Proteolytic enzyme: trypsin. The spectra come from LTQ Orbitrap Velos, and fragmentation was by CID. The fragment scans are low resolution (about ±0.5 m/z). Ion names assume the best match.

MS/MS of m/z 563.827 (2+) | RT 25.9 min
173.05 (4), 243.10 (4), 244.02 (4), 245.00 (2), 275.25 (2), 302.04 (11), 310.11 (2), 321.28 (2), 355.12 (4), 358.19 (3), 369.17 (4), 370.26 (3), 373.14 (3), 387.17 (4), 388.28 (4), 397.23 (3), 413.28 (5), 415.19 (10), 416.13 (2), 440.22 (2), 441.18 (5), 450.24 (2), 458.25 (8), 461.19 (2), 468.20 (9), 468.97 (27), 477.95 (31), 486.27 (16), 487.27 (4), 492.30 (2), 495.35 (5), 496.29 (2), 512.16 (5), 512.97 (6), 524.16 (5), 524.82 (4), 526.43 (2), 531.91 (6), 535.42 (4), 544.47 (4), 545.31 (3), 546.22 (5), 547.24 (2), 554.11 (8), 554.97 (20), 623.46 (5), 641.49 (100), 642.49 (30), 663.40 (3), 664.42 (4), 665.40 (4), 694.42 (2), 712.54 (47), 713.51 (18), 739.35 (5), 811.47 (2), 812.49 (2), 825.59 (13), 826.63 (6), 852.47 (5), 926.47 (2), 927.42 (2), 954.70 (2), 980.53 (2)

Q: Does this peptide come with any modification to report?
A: No modification to report.

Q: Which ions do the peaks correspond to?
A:
275.25	y2 +KK
388.28	y3 +L
544.47	y5 +GV
641.49	y6 +P
712.54	y7 +A
825.59	y8 +L
413.28	y8++
954.70	y9 +E
477.95	y9++
535.42	y10++ +D
173.05	b2 +GD
302.04	b3 +E
415.19	b4 +L
486.27	b5 +A
739.35	b8 +PGV
852.47	b9 +L
980.53	b10 +K
623.46	y6-H2O
468.97	y9-H2O++
397.23	b4-H2O
468.20	b5-H2O
387.17	a4
458.25	a5
554.97	prec-H2O++
416.13	b4 M+1
642.49	y6 M+1
713.51	y7 M+1
826.63	y8 M+1

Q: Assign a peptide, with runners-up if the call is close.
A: GDELAPGVLKK
Est. probability: 0.99

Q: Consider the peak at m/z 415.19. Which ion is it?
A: m/z 415.19 is assigned as b4, that is, the first 4 residues (GDEL), charge 1+.

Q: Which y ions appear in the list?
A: y2, y3, y5, y6, y7, y8, y9 and y10.

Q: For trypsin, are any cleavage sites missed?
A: n = 1; after K10.

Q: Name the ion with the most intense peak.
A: Ion: y6. m/z: 641.49. Corresponds to the last 6 residues (PGVLKK), charge 1+.